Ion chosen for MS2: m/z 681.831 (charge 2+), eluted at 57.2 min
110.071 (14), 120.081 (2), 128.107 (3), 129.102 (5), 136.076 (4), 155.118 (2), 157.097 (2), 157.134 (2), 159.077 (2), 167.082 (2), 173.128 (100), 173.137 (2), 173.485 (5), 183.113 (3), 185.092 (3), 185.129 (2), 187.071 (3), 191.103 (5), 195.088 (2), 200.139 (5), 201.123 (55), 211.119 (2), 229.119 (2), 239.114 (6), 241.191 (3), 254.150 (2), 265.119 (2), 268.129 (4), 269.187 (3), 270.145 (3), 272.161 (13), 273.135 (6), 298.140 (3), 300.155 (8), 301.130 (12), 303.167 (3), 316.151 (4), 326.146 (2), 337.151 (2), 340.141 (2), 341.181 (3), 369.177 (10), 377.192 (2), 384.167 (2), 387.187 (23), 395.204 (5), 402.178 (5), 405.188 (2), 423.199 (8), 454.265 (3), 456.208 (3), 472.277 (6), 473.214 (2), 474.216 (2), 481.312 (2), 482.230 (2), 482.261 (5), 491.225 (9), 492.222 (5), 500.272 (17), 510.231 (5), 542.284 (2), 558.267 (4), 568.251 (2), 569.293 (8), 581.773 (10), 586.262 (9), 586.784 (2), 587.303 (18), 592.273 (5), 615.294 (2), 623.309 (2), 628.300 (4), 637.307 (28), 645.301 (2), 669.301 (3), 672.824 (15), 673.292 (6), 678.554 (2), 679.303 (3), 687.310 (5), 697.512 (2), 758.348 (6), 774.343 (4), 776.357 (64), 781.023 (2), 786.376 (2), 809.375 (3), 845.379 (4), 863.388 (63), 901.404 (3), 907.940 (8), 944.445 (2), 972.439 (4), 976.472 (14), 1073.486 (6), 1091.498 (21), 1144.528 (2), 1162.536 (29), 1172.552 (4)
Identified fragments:
imm. H	110.071
imm. Y	136.076
internal-SP-CO	157.097
internal-LA-CO	157.134
internal-AD-CO	159.077
internal-SP-H2O	167.082
a2	173.128
b2-H2O	183.113
internal-SP	185.092
internal-LA	185.129
internal-AD	187.071
y2	191.103
b2	201.123
internal-TH-CO	211.119
internal-DL	229.119
internal-TH	239.114
b3-H2O	254.150
internal-YT	265.119
b3	272.161
internal-HY-CO	273.135
internal-DLS-H2O	298.140
internal-LAD	300.155
internal-HY	301.130
internal-DLS	316.151
internal-STH	326.146
b4-H2O	369.177
internal-THY-H2O	384.167
b4	387.187
internal-THY	402.178
internal-PSTH	423.199
a5	472.277
y4-H2O	473.214
b5-H2O	482.261
y4	491.225
b5	500.272
b6-H2O	569.293
y11^2	581.773
internal-PSTHY	586.262
b11^2	586.784
b6	587.303
y5	592.273
b12-H2O^2	628.300
b12^2	637.307
precursor-H2O^2	672.824
y6	679.303
internal-PSTHYT	687.310
y7-H2O	758.348
y7	776.357
y8-H2O	845.379
y8	863.388
y9	976.472
y10-H2O	1073.486
y10	1091.498
y11-H2O	1144.528
y11	1162.536
b11	1172.552
Best candidate: SLADLSPSTHYTA, probability 0.99
Modified residues: none
Elemental formula: C59H91N15O22
Share of listed intensity explained: 83%
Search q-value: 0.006
Species: Homo sapiens
Measured neutral mass: 1361.647 Da
Order taken from the database: S1-L2, H10-Y11

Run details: The sample material stems from Homo sapiens. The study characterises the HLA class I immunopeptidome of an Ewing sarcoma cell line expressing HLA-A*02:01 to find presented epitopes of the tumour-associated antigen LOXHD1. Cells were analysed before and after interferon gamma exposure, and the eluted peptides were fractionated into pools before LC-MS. Sample conditions: run type: fraction series; strain: SK-N-MC expressing HLA-A*02:01; material: cells; health: Ewing sarcoma; treatment: interferon gamma; dose: 100 IU/mL; time: 24 h; extract: HLA class I peptides (bb7.2 immunoprecipitation); fraction: 7. There was no protease digestion in this experiment. Mass spectrometer: Orbitrap Fusion. Fragmentation method: HCD.